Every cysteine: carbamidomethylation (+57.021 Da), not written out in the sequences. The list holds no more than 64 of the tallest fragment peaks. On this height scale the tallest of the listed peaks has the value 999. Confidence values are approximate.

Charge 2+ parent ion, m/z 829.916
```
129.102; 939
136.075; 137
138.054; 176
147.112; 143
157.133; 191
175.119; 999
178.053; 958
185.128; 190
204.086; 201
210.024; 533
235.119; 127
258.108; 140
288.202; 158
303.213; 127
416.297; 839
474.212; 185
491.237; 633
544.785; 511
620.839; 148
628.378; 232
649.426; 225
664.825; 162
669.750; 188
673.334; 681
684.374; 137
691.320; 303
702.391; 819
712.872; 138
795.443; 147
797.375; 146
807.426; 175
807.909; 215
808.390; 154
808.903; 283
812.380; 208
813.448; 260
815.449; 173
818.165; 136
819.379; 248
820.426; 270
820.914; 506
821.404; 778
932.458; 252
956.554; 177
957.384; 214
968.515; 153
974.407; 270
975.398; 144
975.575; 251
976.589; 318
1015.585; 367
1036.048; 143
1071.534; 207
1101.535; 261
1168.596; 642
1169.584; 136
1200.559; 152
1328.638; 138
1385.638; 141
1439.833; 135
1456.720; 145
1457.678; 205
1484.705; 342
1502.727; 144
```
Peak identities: 175.12 y1 +R, 491.24 y4 +CGV, 691.32 y6 +AE, 819.38 y7 +Q, 932.46 y8 +L, 544.79 y9^2+ +R, 673.33 y11^2+ +QE, 185.13 b2 +AL, 968.52 b8, 1168.60 b10 +AE, 1328.64 b11 +C, 664.83 b11^2+, 1385.64 b12 +G, 1484.71 b13 +V, 474.21 y4-NH3, 1071.53 y9-NH3, 1200.56 y10-NH3, 1457.68 y12-NH3, 157.13 a2, 1456.72 a13, 820.91 parent-H2O^2+, 821.40 parent-NH3^2+, 258.11 int(EQ), 1169.58 b10 M+1
Leading candidate: ALEQERLQAECGVR
Estimated probability: 0.99
Molecular formula: C67H115N23O24S; Explained intensity: 43%; Protein: Death-associated protein kinase 3 (Dapk3, O54784); Residues: 435-448

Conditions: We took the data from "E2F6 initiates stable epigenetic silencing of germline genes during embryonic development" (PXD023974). The sample originates from Mus musculus. Experimental condition: strain: E14TG2a embryonic stem cells; material: nuclear extract; genotype: 3xHA-E2F6 expressing; treatment: anti-HA immunoprecipitation. Instrument of acquisition: Q Exactive Plus.